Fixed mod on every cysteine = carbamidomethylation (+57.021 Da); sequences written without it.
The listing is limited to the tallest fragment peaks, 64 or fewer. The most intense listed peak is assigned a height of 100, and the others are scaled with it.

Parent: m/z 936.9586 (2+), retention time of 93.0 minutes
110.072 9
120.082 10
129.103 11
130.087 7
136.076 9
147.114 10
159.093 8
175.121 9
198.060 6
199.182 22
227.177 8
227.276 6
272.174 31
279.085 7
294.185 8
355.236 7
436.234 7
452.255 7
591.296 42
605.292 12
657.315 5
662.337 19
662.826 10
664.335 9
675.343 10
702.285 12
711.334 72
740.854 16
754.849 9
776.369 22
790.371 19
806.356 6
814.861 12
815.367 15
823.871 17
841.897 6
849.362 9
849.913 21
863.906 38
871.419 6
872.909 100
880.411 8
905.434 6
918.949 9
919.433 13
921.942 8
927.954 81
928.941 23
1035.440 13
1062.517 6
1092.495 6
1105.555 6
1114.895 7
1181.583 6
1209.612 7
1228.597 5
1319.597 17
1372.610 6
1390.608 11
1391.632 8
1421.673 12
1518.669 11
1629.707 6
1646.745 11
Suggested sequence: IIQQAGQVWFPDSAFK with a potassium ion in place of a proton (+37.956 Da) (unlocalised)
How sure: high
Also possible: n/a
Protein: Acetyl-CoA carboxylase 1 (ACACA, Q13085)
Position in protein: 2010-2025
Species: Homo sapiens
Observed mass: 1871.903 Da
Fragment matches: {"120.082": "immonium F", "129.103": "y1-18", "130.087": "y1-17", "147.114": "y1", "159.093": "immonium W", "199.182": "a2", "227.177": "b2", "294.185": "y2", "355.236": "b3", "452.255": "y4", "702.285": "y6", "814.861": "y14-18^2", "815.367": "y14-17^2", "823.871": "y14^2", "849.362": "y7", "871.419": "y15-18^2", "880.411": "y15^2", "927.954": "parent-18^2", "1035.440": "y8", "1319.597": "y11", "1372.610": "y12-18", "1390.608": "y12", "1421.673": "b12", "1518.669": "y13", "1629.707": "y14-17", "1646.745": "y14"}

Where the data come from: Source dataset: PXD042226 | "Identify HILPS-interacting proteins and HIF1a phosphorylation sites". Origin (species): Homo sapiens. Conditions of this sample: material: RNA pull-down eluate; treatment: bait: biotinylated antisense HILPS RNA (control). For digestion, trypsin was used. Fragment spectra were generated by HCD and measured on Q Exactive.